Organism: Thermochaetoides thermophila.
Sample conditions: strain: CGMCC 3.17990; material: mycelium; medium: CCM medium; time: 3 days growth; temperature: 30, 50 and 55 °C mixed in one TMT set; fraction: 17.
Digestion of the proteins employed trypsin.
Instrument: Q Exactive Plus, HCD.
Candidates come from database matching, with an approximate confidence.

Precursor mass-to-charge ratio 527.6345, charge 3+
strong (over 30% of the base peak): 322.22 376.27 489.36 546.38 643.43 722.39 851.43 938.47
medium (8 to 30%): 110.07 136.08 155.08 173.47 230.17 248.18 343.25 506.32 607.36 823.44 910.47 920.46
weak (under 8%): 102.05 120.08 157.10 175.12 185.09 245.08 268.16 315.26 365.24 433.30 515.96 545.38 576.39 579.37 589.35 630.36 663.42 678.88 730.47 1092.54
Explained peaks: 376.27 y1; 489.36 y2; 546.38 y3; 643.43 y4; 322.22 y4^2+; 730.47 y5; 343.25 b1; 506.32 b2; 607.36 b3; 722.39 b4; 851.43 b5; 938.47 b6; 1092.54 b8; 589.35 b3-18; 920.46 b6-18; 315.26 a1; 579.37 a3; 823.44 a5; 910.47 a6; 155.08 internal PG; 157.10 internal SP-28; 185.09 internal SP; 245.08 internal DE; 268.16 internal PGL; 102.05 E immonium; 136.08 Y immonium; 230.17 intact tag
Putative peptide: [TMT6plex]-LYTDESPGLK[TMT6plex] (0.99)
Modifications: a TMT 6/10/11-plex tag on the N-terminus and a TMT 6/10/11-plex tag on K10 | Precursor error: -2.9 ppm | Intensity explained: 90% | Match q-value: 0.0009 | Protein: Uncharacterized protein (CTHT_0056870, G0SCD9) | Precursor neutral mass: 1579.882 Da